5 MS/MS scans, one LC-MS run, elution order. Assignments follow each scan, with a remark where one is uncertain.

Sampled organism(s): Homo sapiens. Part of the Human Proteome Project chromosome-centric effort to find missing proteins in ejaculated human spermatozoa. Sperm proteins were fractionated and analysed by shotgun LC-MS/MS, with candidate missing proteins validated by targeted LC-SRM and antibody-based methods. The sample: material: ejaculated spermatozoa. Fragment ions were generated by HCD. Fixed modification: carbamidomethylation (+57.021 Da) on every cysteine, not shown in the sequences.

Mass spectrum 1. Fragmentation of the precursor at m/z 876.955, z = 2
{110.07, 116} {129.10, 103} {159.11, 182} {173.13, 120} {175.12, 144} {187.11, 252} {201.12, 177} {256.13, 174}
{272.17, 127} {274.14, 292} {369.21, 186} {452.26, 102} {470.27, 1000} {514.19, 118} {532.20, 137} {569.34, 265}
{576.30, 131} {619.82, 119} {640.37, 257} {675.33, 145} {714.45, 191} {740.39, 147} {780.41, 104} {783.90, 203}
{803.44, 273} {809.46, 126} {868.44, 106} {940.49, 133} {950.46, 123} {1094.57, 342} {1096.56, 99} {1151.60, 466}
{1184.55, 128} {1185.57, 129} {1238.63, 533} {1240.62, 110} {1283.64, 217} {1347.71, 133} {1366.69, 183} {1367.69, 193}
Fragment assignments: 175.12 y1 +R, 272.17 y2 +P, 470.27 y4 +PT, 569.34 y5 +V, 640.37 y6 +A, 803.44 y7 +Y, 940.49 y8 +H, 1094.57 y10 +PG, 1151.60 y11 +G, 576.30 y11++, 1238.63 y12 +S, 619.82 y12++, 1366.69 y13 +Q, 740.39 y14++ +L, 783.90 y15++ +S, 187.11 b2 +SV, 274.14 b3 +S, 950.46 b10, 1184.55 b12 +YA, 1283.64 b13 +V, 452.26 y4-H2O, 675.33 y13-NH3++, 256.13 b3-H2O, 369.21 b4-H2O, 159.11 a2, 868.44 precursor-NH3++, 173.13 SL-CO internal, 201.12 SL internal, 110.07 Imm-H, 1185.57 b12 iso1, 1367.69 y13 iso1
Assignment: SVSLQSGPGHYAVPTPR
How sure: firm
Modified residues: none | Calculated mass: 1751.8955 Da | Share of listed intensity explained: 86% | Bonds covered: 13 of 16

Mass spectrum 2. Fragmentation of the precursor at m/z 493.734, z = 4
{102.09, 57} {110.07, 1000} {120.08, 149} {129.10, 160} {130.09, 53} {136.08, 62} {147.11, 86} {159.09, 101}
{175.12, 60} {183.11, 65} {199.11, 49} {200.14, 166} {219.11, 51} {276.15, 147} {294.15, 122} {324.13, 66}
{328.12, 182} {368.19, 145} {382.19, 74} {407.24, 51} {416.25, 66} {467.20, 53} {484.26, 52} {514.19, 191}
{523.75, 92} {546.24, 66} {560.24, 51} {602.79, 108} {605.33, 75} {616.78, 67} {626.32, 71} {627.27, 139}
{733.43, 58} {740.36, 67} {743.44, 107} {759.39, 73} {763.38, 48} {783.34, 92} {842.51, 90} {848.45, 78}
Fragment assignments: 328.12 y3 +HGD, 514.19 y5 +GE, 627.27 y6 +I, 740.36 y7 +I, 783.34 y14++, 407.24 b4, 523.75 b10++, 616.78 b11++ +W, 199.11 PT internal, 294.15 GVH internal, 324.13 GEH internal, 110.07 Imm-H, 159.09 Imm-W
Assignment: LGVHPTSCHGWIIGEHGD
How sure: good
Modified residues: only the fixed ones | Calculated mass: 1970.9057 Da | Share of listed intensity explained: 49% | Bonds covered: 6 of 17

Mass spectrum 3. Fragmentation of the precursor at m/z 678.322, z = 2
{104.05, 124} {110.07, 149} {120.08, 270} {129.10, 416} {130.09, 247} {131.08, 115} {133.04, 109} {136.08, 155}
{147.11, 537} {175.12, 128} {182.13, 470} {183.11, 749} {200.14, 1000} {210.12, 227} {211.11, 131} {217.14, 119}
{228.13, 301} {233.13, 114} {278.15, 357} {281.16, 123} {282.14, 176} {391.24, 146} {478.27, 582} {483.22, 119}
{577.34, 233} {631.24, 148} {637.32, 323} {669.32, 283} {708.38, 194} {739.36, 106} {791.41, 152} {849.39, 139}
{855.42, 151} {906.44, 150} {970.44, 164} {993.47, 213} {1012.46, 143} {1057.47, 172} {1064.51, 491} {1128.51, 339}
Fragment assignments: 147.11 y1 +K, 278.15 y2 +M, 391.24 y3 +L, 478.27 y4 +S, 577.34 y5 +V, 708.38 y6 +M, 855.42 y7 +M(ox), 970.44 y8 +D, 1057.47 y9 +S, 1128.51 y10 +A, 228.13 b2 +QV, 129.10 y1-H2O, 130.09 y1-NH3, 791.41 y7-CH4SO, 906.44 y8-CH4SO, 993.47 y9-CH4SO, 1064.51 y10-CH4SO, 210.12 b2-H2O, 211.11 b2-NH3, 281.16 b3-H2O, 282.14 b3-NH3, 483.22 b5-H2O, 631.24 b6-NH3, 200.14 a2, 669.32 precursor-H2O++, 104.05 Imm-M
Assignment: QVASDM(ox)MVSLMK
How sure: firm
Modified residues: oxidation on M6 | Calculated mass: 1354.6295 Da | Share of listed intensity explained: 70% | Bonds covered: 10 of 11

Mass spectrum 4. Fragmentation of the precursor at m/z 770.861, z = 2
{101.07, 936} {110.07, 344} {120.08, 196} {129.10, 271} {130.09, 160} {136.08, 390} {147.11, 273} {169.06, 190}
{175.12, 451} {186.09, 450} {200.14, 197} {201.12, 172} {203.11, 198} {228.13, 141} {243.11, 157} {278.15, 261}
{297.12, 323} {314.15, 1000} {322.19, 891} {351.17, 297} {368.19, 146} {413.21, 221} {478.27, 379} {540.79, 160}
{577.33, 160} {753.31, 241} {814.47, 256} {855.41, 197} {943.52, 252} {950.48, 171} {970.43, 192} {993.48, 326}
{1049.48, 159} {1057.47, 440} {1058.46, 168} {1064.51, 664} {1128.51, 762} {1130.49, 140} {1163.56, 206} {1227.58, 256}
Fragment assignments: 147.11 y1 +K, 278.15 y2 +M, 478.27 y4 +SL, 577.33 y5 +V, 855.41 y7 +M(ox)M, 970.43 y8 +D, 1057.47 y9 +S, 1128.51 y10 +A, 1227.58 y11 +V, 186.09 b2 +AN, 314.15 b3 +Q, 413.21 b4 +V, 129.10 y1-H2O, 130.09 y1-NH3, 993.48 y9-CH4SO, 1064.51 y10-CH4SO, 169.06 b2-NH3, 297.12 b3-NH3, 200.14 QV-CO internal, 201.12 SL internal, 228.13 QV internal, 243.11 NQ internal, 101.07 Imm-Q
Assignment: ANQVASDM(ox)MVSLMK
How sure: tentative
Also possible: ANQVASDMM(ox)VSLMK - tentative

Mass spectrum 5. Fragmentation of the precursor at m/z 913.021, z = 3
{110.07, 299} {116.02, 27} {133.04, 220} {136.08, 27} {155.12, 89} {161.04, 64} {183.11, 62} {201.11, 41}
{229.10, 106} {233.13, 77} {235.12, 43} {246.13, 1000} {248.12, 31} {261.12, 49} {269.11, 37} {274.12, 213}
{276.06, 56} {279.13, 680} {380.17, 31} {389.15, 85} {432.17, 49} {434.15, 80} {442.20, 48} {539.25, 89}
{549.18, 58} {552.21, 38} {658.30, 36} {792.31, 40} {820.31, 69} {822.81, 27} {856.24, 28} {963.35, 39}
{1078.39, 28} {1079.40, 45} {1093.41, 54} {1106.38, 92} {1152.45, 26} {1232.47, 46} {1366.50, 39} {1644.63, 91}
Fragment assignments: 279.13 y2 +PY, 442.20 y3 +Y, 539.25 y4 +P, 1644.63 y12, 822.81 y12++, 1152.45 y17++, 1232.47 y18++ +C, 274.12 b2 +CL, 434.15 b3 +C, 549.18 b4 +D, 261.12 y2-H2O, 1366.50 y10-H2O, 133.04 a1, 246.13 a2, 235.12 HP internal, 269.11 MH internal, 276.06 CD internal, 389.15 LCD internal, 432.17 YMH internal, 552.21 CDLY internal, 856.24 PYCCCD internal, 110.07 Imm-H, 136.08 Imm-Y
Assignment: CLCDLYMHPYCCCDLHPYPY
How sure: good
Modified residues: only the fixed ones | Calculated mass: 2736.0398 Da | Share of listed intensity explained: 78% | Bonds covered: 7 of 19